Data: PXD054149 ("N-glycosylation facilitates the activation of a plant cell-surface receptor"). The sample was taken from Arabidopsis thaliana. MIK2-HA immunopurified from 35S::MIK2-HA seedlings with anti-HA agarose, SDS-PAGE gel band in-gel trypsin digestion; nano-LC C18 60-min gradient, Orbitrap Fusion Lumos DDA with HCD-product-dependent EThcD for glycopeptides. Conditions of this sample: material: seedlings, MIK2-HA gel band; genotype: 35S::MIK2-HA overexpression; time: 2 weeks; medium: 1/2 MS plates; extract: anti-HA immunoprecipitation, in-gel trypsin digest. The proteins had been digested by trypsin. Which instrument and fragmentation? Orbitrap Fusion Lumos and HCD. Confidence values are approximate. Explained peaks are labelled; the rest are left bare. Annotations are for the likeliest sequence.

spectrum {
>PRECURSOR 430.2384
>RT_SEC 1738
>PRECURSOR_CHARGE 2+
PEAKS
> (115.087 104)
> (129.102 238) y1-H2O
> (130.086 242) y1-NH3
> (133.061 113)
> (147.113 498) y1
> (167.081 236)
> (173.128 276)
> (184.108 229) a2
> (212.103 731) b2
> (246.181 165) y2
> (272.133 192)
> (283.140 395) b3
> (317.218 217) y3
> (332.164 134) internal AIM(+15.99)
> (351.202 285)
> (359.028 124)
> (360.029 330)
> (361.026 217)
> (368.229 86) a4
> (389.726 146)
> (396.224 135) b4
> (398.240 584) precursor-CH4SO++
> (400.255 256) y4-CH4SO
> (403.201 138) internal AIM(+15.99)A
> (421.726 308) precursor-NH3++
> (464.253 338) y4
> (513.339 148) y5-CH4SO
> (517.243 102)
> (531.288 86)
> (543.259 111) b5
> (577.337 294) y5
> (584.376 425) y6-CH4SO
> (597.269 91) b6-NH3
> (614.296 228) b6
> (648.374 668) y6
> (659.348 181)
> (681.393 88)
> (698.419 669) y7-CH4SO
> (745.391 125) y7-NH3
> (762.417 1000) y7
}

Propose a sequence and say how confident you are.
PNAIM(+15.99)AVK, probability 0.99

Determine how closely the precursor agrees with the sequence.
Using the theoretical m/z of 430.2389, one obtains an error of -1.3 ppm.

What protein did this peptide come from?
MDIS1-interacting receptor like kinase 2 (MIK2, Q8VZG8), residues 795 to 802 (other genes whose proteins hold it: 4).